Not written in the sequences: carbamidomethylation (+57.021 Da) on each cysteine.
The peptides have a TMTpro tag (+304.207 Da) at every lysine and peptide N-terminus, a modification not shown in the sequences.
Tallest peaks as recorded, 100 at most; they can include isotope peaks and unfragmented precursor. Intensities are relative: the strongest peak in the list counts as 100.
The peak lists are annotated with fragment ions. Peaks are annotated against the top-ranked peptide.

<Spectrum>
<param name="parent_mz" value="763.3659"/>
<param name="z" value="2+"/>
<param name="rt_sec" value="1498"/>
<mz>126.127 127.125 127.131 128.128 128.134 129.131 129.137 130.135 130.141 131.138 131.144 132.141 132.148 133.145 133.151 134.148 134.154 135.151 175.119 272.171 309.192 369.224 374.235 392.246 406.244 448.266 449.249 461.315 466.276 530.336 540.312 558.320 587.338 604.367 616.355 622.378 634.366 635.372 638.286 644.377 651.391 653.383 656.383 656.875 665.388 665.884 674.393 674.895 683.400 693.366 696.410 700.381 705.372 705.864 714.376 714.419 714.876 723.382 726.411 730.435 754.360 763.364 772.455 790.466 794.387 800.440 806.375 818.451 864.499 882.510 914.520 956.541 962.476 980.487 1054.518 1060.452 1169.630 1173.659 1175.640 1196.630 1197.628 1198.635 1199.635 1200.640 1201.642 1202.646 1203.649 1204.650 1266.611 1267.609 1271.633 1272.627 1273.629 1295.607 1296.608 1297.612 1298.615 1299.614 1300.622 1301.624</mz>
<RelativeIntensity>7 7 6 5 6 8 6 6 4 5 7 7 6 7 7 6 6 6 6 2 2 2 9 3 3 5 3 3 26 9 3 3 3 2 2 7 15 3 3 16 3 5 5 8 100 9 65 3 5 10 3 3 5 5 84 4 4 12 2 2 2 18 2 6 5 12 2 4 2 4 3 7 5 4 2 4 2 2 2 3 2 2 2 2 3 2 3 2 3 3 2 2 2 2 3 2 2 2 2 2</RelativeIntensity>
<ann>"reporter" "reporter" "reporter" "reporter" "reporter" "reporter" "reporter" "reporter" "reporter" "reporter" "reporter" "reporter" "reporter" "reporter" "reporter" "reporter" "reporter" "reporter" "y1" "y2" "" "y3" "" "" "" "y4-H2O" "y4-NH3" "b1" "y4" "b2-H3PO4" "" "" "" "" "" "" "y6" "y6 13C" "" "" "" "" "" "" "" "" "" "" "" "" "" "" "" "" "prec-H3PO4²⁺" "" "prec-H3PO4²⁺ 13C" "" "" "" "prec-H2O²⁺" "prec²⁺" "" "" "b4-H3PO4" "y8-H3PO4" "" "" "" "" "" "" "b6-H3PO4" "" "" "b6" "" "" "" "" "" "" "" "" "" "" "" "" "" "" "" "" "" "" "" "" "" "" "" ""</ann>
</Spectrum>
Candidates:
#1 RS[+79.9663]PS[+79.9663]PAPPPR (confidence 99%)
Modified residues: phosphorylation on S2 and phosphorylation on S4; Monoisotopic mass: 1524.7176 Da; Precursor error: -0.2 ppm; Source protein: Serine/arginine repetitive matrix protein 1 (SRRM1, Q8IYB3); Residues: 559-568; Neutral mass: 1524.717 Da; Order not shown by the fragments: S2-S4, P5-A6

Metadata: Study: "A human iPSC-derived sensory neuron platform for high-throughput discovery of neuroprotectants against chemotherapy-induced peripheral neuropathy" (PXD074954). Taxonomy: Homo sapiens. SDS lysis, reduction/alkylation, methanol/chloroform precipitation, Lys-C/trypsin digestion, Fe-NTA phosphopeptide enrichment, TMTpro 18plex labelling, high-pH reversed-phase fractionation into 24 fractions, LC-MS/MS on Orbitrap Ascend. Sample conditions: run type: fraction series; extract: Fe-NTA phosphopeptide enrichment; fraction: 17. The digestion used trypsin. The instrument was Orbitrap Ascend, and the fragmentation method was HCD.